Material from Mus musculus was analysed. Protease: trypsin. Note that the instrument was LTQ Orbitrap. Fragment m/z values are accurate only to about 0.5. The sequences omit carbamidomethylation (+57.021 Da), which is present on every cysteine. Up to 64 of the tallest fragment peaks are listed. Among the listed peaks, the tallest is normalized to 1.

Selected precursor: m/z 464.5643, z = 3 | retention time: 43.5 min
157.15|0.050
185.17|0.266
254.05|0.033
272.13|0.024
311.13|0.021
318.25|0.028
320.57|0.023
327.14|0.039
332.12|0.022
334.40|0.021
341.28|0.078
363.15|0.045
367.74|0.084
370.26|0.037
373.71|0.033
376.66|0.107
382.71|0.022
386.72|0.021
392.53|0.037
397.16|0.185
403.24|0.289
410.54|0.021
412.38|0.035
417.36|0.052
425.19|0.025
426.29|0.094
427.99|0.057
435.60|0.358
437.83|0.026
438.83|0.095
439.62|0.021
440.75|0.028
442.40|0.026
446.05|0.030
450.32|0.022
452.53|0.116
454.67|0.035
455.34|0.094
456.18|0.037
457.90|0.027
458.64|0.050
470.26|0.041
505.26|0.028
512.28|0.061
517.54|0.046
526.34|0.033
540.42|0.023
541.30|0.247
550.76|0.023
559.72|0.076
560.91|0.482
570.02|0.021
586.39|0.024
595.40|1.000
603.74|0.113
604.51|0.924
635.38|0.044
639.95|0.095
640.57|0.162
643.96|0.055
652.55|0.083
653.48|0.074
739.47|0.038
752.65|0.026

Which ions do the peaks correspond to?
470.26,y3
541.30,y4
640.57,y5
739.47,y6
438.83,y7(2+)
560.91,y9(2+)
604.51,y10(2+)
435.60,y11(3+)
185.17,b2
272.13,b3
376.66,b7(2+)
426.29,b8(2+)
595.40,y10-18(2+)
367.74,b7-18(2+)
157.15,a2

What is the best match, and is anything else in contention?
SPSPFHVVAECR[Label:13C(6)] (prob. 99%)

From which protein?
Aspartyl aminopeptidase (Dnpep, Q9Z2W0), residues 26 to 37 (shared; other genes: 1).